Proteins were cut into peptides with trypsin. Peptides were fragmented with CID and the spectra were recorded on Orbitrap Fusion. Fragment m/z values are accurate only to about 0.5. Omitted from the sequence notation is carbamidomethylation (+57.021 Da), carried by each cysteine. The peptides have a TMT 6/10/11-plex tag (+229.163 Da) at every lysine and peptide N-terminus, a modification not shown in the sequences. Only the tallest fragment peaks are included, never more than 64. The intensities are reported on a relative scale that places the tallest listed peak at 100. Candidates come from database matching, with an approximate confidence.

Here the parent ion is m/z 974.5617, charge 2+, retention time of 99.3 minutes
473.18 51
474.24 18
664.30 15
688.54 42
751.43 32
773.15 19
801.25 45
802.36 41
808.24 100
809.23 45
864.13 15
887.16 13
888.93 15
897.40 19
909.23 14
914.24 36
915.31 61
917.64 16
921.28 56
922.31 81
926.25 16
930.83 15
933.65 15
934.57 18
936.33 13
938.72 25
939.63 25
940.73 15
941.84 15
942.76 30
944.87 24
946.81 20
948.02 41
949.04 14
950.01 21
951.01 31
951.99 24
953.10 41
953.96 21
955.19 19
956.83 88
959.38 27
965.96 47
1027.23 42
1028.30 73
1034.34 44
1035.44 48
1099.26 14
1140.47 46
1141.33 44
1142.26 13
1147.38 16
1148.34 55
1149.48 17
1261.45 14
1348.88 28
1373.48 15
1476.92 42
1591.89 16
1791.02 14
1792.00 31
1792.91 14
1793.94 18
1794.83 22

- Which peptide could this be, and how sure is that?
  QDQSIILLGSSGSGK
Reliability: almost certain

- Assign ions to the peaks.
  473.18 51 b2
474.24 18 b2 M+1
664.30 15 y5
688.54 42 ?
751.43 32 y6
773.15 19 a5
801.25 45 b5
802.36 41 ?
808.24 100 y7
809.23 45 y7 M+1
864.13 15 ?
887.16 13 ?
888.93 15 ?
897.40 19 b6-NH3
909.23 14 ?
914.24 36 b6
915.31 61 ?
917.64 16 ?
921.28 56 y8
922.31 81 ?
926.25 16 ?
930.83 15 ?
933.65 15 ?
934.57 18 ?
936.33 13 ?
938.72 25 ?
939.63 25 ?
940.73 15 ?
941.84 15 ?
942.76 30 ?
944.87 24 ?
946.81 20 ?
948.02 41 ?
949.04 14 ?
950.01 21 ?
951.01 31 ?
951.99 24 ?
953.10 41 ?
953.96 21 ?
955.19 19 ?
956.83 88 ?
959.38 27 ?
965.96 47 ?
1027.23 42 b7
1028.30 73 ?
1034.34 44 y9
1035.44 48 ?
1099.26 14 ?
1140.47 46 b8
1141.33 44 ?
1142.26 13 ?
1147.38 16 y10
1148.34 55 ?
1149.48 17 ?
1261.45 14 ?
1348.88 28 ?
1373.48 15 ?
1476.92 42 ?
1591.89 16 ?
1791.02 14 ?
1792.00 31 ?
1792.91 14 ?
1793.94 18 ?
1794.83 22 ?

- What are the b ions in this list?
  b2, b5, b6, b7 and b8.

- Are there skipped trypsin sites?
  Zero.